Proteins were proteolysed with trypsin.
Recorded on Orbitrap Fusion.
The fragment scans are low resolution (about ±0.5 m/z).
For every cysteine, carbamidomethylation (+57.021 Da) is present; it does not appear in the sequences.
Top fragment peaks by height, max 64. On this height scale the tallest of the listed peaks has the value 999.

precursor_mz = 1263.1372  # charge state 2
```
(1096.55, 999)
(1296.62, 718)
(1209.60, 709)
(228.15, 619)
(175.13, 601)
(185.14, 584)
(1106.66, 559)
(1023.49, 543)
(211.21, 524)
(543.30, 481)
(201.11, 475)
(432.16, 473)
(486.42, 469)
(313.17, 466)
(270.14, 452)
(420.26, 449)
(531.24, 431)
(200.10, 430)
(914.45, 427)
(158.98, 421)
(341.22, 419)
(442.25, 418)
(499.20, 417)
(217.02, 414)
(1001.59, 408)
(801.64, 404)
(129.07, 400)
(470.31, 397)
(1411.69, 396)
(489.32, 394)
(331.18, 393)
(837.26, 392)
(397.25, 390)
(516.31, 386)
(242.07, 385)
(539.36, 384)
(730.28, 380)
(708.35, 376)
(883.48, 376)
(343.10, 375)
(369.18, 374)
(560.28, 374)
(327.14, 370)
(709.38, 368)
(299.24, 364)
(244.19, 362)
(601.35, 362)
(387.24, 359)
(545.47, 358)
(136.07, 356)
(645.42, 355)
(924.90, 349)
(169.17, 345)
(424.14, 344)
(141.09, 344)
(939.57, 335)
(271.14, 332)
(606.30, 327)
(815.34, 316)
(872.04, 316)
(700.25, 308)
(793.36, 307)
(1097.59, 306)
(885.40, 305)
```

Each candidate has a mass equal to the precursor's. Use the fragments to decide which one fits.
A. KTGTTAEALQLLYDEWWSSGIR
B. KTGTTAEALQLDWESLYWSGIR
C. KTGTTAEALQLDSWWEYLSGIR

The peptide is KTGTTAEALQLDSWWEYLSGIR (C).

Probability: 0.99
Peak assignments: 1096.55 = b11-H2O | 1296.62 = y10 | 1209.60 = y9 | 175.13 = y1 | 1023.49 = y8 | 543.30 = b6-NH3 | 432.16 = y4 | 270.14 = y2-H2O or b3-NH3 | 158.98 = W immonium | 1001.59 = b10 | 1411.69 = y11 | 489.32 = b5 | 708.35 = y6 | 883.48 = y14^2 | 560.28 = b6 | 545.47 = y5 | 136.07 = Y immonium | 1097.59 = b11-H2O isotope